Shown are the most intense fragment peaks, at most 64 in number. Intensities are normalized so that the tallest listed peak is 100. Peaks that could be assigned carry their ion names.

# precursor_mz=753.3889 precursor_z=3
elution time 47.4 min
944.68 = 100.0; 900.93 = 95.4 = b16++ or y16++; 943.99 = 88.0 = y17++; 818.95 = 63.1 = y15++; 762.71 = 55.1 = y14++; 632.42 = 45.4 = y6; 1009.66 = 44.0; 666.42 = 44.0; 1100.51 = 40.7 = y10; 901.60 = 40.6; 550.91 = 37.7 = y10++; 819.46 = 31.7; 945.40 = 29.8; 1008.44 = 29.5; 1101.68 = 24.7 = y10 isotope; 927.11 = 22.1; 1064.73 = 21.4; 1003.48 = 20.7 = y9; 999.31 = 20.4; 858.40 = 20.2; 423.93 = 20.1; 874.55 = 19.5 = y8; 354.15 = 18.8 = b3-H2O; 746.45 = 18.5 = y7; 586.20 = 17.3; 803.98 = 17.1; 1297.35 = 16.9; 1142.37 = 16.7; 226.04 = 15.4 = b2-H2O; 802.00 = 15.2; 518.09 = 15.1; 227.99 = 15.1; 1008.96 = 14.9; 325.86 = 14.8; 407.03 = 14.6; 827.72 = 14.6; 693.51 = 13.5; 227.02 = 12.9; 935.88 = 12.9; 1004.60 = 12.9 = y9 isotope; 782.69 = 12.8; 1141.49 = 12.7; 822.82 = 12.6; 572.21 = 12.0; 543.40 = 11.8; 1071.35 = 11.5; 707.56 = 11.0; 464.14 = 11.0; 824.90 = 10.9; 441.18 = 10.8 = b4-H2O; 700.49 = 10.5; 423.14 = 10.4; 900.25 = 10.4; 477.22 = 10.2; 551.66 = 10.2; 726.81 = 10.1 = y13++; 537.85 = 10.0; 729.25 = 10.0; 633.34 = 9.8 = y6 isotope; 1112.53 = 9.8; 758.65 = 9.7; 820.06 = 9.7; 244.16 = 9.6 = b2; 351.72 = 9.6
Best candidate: ENQSYLARPVPEQNSSLGLR
Est. probability: 99%
Modified residues: none
Elemental formula: C96H156N30O33
Monoisotopic mass: 2257.1451 Da
Precursor error: -0.1 ppm
Share of listed intensity explained: 41%
Bond coverage: 10 of 19
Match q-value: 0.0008
Source protein: Monosaccharide-sensing protein 1 (MSSP1, Q96290)
Position in protein: 263-282
Precursor neutral mass: 2257.145 Da
Peptide ends: one end was not made by the enzyme

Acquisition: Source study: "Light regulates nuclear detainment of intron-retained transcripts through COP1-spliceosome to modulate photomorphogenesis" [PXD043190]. The sample was obtained from Arabidopsis thaliana. Sample conditions: genotype: DCS5 overexpression (YFP tag); treatment: immunoprecipitation bait DCS5 (YFP tag). Protease used: trypsin. Spectra were acquired by HCD fragmentation; the instrument was Orbitrap Fusion. The fragment scans are low resolution (about ±0.5 m/z).